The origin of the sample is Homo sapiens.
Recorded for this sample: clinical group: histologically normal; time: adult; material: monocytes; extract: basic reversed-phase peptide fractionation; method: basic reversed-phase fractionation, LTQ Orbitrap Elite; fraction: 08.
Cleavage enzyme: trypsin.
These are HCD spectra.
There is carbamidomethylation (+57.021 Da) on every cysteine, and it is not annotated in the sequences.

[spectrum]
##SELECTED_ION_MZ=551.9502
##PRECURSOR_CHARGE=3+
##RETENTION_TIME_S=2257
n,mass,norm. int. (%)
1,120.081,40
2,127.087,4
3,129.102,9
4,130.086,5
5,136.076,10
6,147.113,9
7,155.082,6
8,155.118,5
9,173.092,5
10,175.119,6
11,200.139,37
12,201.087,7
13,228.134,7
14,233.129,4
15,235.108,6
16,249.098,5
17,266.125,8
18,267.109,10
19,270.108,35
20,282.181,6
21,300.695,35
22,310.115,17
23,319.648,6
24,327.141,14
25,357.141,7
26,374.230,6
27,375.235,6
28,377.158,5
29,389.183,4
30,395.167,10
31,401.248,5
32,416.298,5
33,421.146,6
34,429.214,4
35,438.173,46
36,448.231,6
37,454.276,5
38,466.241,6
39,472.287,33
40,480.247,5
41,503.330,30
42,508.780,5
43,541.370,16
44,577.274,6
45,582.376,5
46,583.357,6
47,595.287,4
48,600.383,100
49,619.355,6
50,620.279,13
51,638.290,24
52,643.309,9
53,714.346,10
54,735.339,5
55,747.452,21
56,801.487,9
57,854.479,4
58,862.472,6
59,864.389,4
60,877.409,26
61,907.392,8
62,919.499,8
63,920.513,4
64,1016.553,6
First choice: (carb)-EHQISPGDFPSLRK
ID confidence: 99%
Mods: carbamylation on the N-terminus | Calculated mass: 1652.8271 Da | Bonds covered: 10 of 13 | Protein: EH domain-containing protein 1 (EHD1, Q9H4M9) | Organism: Homo sapiens | Residues whose order the peaks leave open: E1-H2, I4-S5, L12-R13
Marked peaks: 600.383: y5, 438.173: b3, 120.081: Imm-F, 200.139: y3-17^2, 270.108: PGD internal, 300.695: y5^2, 503.330: y4, 638.290: b5, 747.452: y6, 310.115: b2, 620.279: b5-18, 129.102: y1-18, 147.113: y1, 266.125: HQ internal, 907.392: b8, 919.499: y8, 357.141: SPGD internal, 1016.553: y9, 862.472: y7, 421.146: b3-17, 466.241: HQIS internal, 374.230: y6^2, 583.357: y5-17, 155.082: PG internal, 319.648: b5^2, 508.780: y9^2, 735.339: b6, 416.298: y3, 454.276: PSLR internal, 130.086: y1-17, 582.376: y5-18, 127.087: PG-28 internal